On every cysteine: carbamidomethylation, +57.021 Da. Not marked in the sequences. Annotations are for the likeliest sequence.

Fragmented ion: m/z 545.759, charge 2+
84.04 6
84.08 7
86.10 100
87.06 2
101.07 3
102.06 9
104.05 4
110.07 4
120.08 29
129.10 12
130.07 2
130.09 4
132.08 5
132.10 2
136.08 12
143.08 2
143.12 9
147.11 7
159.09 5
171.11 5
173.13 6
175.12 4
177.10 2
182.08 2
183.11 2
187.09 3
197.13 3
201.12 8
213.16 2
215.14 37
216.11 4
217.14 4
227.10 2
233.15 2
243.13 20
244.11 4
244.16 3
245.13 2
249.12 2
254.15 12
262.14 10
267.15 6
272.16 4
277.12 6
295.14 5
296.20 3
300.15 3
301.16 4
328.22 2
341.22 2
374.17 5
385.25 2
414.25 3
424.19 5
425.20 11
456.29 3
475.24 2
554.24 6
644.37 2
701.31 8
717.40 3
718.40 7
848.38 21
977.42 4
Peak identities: 147.11 [y1], 262.14 [y2], 425.20 [y3], 554.24 [y4], 701.31 [y5], 848.38 [y6], 977.42 [y7], 243.13 [b2], 129.10 [y1-H2O], 130.09 [y1-NH3], 215.14 [a2], 249.12 [internal-EF-CO], 267.15 [internal-FF-CO], 277.12 [internal-EF], 295.14 [internal-FF], 424.19 [internal-EFF], 84.04 [imm(E-H2O)], 84.08 [imm(K-NH3)], 86.10 [imm(L/I)], 102.06 [imm(E)], 120.08 [imm(F)], 136.08 [imm(Y)]
Assignment: IEFFEYDK
Estimated confidence: secure
Not ruled out: none close
Modified residues: none; Monoisotopic mass: 1089.5019 Da; Intensity explained: 68%; Backbone bonds with an ion: 7 of 7; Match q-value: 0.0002; From protein: Phosphomannomutase (NEMVEDRAFT_v1g159761, A7RKH5); Location: 146-153; Protein's organism: Nematostella vectensis; Order not shown by the fragments: none

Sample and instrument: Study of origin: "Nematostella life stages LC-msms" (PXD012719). Taxon: Nematostella vectensis. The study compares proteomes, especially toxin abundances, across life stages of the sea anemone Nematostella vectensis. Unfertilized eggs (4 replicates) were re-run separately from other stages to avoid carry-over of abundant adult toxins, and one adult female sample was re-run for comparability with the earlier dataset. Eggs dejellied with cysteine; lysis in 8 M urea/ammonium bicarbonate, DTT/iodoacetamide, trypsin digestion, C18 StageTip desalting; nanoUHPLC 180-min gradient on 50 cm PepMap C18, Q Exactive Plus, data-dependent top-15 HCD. The digestion used trypsin. The software merged each recognised isotope cluster into one peak at charge 1.